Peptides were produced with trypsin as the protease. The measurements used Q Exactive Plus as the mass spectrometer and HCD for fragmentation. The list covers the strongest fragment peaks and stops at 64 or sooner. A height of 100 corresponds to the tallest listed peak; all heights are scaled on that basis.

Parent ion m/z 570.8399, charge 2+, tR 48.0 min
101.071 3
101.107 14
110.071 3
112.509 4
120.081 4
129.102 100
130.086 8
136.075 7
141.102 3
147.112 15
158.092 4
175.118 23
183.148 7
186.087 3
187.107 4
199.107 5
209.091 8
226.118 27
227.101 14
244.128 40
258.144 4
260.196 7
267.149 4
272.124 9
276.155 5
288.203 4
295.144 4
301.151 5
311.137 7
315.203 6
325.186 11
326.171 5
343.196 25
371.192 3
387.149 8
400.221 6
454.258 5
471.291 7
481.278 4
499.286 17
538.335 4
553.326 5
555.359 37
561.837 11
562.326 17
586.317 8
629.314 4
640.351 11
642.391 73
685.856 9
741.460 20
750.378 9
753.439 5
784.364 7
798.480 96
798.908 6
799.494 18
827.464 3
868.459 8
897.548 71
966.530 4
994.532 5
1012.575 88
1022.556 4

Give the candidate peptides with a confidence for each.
{"KDVGVSPGLLR": "99%"}

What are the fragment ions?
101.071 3 ?
101.107 14 a1
110.071 3 ?
112.509 4 ?
120.081 4 ?
129.102 100 ?
130.086 8 ?
136.075 7 ?
141.102 3 ?
147.112 15 ?
158.092 4 y1-NH3
175.118 23 y1
183.148 7 ?
186.087 3 ?
187.107 4 internal VS
199.107 5 ?
209.091 8 ?
226.118 27 b2-H2O
227.101 14 b2-NH3
244.128 40 b2
258.144 4 ?
260.196 7 ?
267.149 4 ?
272.124 9 internal DVG
276.155 5 ?
288.203 4 y2
295.144 4 ?
301.151 5 ?
311.137 7 ?
315.203 6 a3
325.186 11 b3-H2O
326.171 5 b3-NH3
343.196 25 b3
371.192 3 internal DVGV
387.149 8 ?
400.221 6 b4
454.258 5 ?
471.291 7 a5
481.278 4 b5-H2O
499.286 17 b5
538.335 4 y5-NH3
553.326 5 ?
555.359 37 y5
561.837 11 precursor-H2O(2+)
562.326 17 precursor-NH3(2+)
586.317 8 b6
629.314 4 ?
640.351 11 ?
642.391 73 y6
685.856 9 ?
741.460 20 y7
750.378 9 ?
753.439 5 ?
784.364 7 ?
798.480 96 y8
798.908 6 ?
799.494 18 ?
827.464 3 ?
868.459 8 ?
897.548 71 y9
966.530 4 ?
994.532 5 ?
1012.575 88 y10
1022.556 4 ?

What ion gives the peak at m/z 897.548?
Peak m/z 897.548 -> y9: the last 9 residues (VGVSPGLLR), charge 1+.

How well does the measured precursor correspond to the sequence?
Error -0.9 ppm vs. calculated m/z 570.8404.

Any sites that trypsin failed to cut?
Yes, 1; the enzyme did not cut after K1.

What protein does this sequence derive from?
peroxidase (AXG93_1847s1510, A0A176VIS0), residues 166 to 176.